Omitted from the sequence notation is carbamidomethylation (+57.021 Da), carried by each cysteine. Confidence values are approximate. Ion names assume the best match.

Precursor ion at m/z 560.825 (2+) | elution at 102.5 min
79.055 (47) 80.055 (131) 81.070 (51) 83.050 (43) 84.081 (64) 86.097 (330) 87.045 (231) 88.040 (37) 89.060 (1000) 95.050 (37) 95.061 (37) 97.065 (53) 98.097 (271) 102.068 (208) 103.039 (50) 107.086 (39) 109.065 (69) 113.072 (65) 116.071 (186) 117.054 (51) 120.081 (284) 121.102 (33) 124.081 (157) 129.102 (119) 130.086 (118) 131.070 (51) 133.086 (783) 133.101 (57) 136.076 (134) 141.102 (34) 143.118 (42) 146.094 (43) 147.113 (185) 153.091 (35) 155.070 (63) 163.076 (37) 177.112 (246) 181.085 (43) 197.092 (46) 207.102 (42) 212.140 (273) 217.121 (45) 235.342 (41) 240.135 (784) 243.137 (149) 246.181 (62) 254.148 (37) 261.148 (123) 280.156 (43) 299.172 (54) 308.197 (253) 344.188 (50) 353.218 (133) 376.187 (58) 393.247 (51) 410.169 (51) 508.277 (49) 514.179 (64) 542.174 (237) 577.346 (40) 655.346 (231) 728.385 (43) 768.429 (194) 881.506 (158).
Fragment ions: K-NH3 immonium 84.081 | L/I immonium 86.097 | D immonium 88.040 | a1 98.097 | F immonium 120.081 | y1-H2O 129.102 | y1-NH3 130.086 | y1 147.113 | a2 212.140 | b2 240.135 | y2 246.181 | b3 353.218 | internal LFD 376.187 | y3 393.247 | internal FDF 410.169 | y4 508.277 | y5 655.346 | y6 768.429 | y7 881.506
Interpretation: (+26)-VNILFDFVK [0.85]
PTMs: an acetaldehyde adduct on the N-terminus | Calculated monoisotopic mass: 1119.6328 Da | Bond coverage: 7 of 8 | Observed mass: 1119.635 Da

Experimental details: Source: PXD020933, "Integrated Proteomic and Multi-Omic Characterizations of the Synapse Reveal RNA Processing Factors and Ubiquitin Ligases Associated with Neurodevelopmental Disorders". Organisms in this study: Homo sapiens and Mus musculus. Sample details: strain: hiPSC-derived induced neurons; material: induced neurons; time: 3 weeks; extract: postsynaptic density fraction. Digestion enzyme: trypsin. The mass spectrometer used was Q Exactive, with HCD as the fragmentation method.